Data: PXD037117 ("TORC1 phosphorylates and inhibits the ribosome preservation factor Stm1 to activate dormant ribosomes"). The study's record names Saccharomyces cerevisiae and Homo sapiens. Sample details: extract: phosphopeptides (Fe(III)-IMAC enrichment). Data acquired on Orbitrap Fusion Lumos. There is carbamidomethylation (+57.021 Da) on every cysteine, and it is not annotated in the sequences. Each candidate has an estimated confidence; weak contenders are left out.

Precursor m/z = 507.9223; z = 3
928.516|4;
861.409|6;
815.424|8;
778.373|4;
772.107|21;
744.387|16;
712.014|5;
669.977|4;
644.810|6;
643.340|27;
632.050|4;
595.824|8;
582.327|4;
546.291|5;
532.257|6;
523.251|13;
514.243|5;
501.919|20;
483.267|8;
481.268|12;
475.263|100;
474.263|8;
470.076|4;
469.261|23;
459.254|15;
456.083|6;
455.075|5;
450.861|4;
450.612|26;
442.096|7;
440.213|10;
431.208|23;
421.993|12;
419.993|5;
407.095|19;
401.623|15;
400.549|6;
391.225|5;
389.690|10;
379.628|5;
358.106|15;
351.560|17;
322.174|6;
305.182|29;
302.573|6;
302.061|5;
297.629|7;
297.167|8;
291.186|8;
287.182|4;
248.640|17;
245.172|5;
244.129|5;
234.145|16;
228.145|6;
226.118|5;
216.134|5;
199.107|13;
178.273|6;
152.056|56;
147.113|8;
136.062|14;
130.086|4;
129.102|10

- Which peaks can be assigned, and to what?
  * 475.26 = p-98^3
* 305.18 = b5-98^2
* 643.34 = y6
* 431.21 = b7-18^2
* 501.92 = p-18^3
* 248.64 = b4-98^2
* 234.15 = y2
* 744.39 = y7
* 459.25 = y4
* 199.11 = internal-TP
* 523.25 = b9-18^2
* 129.10 = y1-18
* 389.69 = b6^2
* 440.21 = b7^2
* 815.42 = y8
* 595.82 = b11-98^2
* 483.27 = b9-98^2
* 147.11 = y1
* 297.63 = b4^2
* 644.81 = b11^2
* 861.41 = b7-18
* 532.26 = b9^2
* 322.17 = y6^2
* 226.12 = internal-PQ
* 546.29 = y5
* 216.13 = y2-18
* 391.23 = b7-98^2
* 778.37 = b6
* 928.52 = y9
* 130.09 = y1-17

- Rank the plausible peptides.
  RRNS(ph)IATPSPQSK, secure, 99%

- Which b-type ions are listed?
  b4, b6, b7, b9 and b11.

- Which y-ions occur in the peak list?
  y1, y2, y4, y5, y6, y7, y8 and y9.

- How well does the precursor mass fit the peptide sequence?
  Using the theoretical m/z of 507.9226, one obtains an error of -0.6 ppm.

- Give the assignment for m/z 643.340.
  Identity of m/z 643.340: y6 - the last 6 residues (PSPQSK), charge 1+.